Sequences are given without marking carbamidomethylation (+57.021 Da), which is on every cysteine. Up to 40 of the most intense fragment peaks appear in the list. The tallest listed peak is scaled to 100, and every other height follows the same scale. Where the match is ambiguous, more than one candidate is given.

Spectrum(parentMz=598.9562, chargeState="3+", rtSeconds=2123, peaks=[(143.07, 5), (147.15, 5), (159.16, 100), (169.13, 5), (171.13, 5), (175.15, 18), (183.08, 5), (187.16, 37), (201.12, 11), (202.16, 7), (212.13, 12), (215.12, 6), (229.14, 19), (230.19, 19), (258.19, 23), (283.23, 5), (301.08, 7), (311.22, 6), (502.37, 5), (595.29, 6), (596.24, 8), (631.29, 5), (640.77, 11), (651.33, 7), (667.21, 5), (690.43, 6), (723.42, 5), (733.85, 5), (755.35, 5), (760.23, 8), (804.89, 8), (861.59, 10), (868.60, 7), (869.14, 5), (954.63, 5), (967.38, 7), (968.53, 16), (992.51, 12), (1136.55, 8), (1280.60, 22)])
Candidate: SVAASVGSGSMTEEQAKR
Confidence in the match: very strong
Modified residues: none
Calculated monoisotopic mass: 1793.8578 Da
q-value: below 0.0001
Protein match: Uncharacterized protein (AB1Y20_006773, A0AB34IZA0)
Precursor neutral mass: 1793.847 Da
Stretches of unproven order: S1-V2, G7-S8, G9-S10, T12-E13, Q15-K17
Fragment ions:
| m/z | ion |
|---|---|
| 159.16 | a2 |
| 187.16 | b2 |
| 258.19 | b3 |
| 1280.60 | y12 |
| 230.19 | a3 |
| 175.15 | y1 |
| 992.51 | y8 |
| 640.77 | y12(2+) |
| 861.59 | y7 |
| 1136.55 | y10 |
| 804.89 | y16(2+) |
| 311.22 | b4-H2O |
| 690.43 | y13(2+) |
| 169.13 | b2-H2O |
| 502.37 | y4 |
| 733.85 | y14(2+) |
| 631.29 | y5 |

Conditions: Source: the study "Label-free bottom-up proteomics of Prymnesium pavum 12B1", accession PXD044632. The sample was obtained from Prymnesium parvum. Recorded for this sample: strain: 12B1; material: lyophilized cell pellet; extract: tryptic peptides (urea/SDS lysate). Protease: trypsin. Data were collected with HCD fragmentation on Orbitrap Fusion. Low-resolution MS/MS; allow 0.5 m/z on fragment masses.